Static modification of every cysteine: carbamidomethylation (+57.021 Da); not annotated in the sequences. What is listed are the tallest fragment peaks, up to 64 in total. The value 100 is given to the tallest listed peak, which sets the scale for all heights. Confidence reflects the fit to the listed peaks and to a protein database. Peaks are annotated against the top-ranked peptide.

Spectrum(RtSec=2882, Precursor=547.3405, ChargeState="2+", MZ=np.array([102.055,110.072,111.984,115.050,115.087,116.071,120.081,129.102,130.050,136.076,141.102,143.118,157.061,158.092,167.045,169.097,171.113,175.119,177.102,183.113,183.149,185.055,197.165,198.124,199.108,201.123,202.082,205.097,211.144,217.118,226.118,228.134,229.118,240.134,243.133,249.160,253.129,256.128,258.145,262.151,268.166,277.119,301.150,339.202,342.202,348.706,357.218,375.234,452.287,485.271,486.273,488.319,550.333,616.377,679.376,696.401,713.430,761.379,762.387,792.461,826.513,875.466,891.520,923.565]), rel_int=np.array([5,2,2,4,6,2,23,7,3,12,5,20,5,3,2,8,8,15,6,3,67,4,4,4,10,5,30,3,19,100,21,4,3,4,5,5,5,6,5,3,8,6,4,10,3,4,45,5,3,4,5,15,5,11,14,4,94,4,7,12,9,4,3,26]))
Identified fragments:
mz,ion
713.430,y6
357.218,y6++
923.565,y8
143.118,a2
488.319,y4
175.119,y1
616.377,y5
339.202,internal LPQ
826.513,y7
171.113,b2
268.166,b3
375.234,y3
696.401,y6-NH3
348.706,y6-NH3++
262.151,y2
158.092,y1-NH3
452.287,internal LPQI
Potential peptides:
1. VAPLPQIISR	secure, 99%
Precursor mass error: +0.8 ppm | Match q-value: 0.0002 | Measured neutral mass: 1092.666 Da | Order taken from the database: V1-A2

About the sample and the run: Species sampled: Synechococcus elongatus PCC 7942 = FACHB-805. Conditions of this sample: strain: PCC 7942; material: isolated thylakoid membranes; genotype: wild type; medium: BG11; treatment: growth light (40 µmol photons m-2 s-1); time: 14 days. The protease here was trypsin. The peptides were measured on Q Exactive.